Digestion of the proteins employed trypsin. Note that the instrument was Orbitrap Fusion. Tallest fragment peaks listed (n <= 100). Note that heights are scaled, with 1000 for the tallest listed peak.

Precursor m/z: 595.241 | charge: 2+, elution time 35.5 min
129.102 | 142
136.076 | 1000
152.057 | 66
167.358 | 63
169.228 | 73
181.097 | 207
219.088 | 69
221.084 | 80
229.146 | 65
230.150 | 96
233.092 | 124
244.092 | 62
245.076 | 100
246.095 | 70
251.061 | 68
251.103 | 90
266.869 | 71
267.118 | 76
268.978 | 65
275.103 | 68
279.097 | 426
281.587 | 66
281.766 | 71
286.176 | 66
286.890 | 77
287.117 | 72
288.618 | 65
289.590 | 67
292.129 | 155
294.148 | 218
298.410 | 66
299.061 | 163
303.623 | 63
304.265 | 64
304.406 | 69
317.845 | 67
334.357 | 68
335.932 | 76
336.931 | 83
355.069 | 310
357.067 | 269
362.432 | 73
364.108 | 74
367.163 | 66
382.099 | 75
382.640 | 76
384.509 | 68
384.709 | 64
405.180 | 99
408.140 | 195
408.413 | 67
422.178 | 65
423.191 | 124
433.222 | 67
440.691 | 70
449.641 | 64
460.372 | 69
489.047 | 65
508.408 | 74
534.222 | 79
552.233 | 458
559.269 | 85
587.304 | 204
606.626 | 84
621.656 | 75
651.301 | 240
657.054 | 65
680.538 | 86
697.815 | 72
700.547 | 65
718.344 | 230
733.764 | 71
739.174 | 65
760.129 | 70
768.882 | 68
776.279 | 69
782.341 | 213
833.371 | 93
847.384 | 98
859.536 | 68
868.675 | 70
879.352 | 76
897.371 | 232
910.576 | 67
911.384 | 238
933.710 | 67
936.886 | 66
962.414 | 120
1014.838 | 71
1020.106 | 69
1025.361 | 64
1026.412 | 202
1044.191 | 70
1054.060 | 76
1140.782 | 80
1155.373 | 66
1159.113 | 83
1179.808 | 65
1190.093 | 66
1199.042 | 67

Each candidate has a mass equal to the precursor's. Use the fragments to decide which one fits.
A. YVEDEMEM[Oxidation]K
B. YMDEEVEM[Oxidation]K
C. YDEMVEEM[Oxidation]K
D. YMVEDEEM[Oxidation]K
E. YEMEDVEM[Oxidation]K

Candidate C: YDEMVEEM[Oxidation]K. Matched b and y ions by option: 3 for A, 4 for B, 9 for C, 4 for D and 4 for E.

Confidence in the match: firm
Peak assignments: y1-H2O at 129.102, Imm-Y at 136.076, y2-CH4SO at 230.150, a2 at 251.103, b2 at 279.097, y2 at 294.148, y3-H2O at 405.180, b3 at 408.140, y3 at 423.191, y4-H2O at 534.222, y4 at 552.233, y5-CH4SO at 587.304, y5 at 651.301, y6-CH4SO at 718.344, y6 at 782.341, y7-CH4SO at 847.384, y7 at 911.384, y8-CH4SO at 962.414, b8-H2O at 1025.361, y8 at 1026.412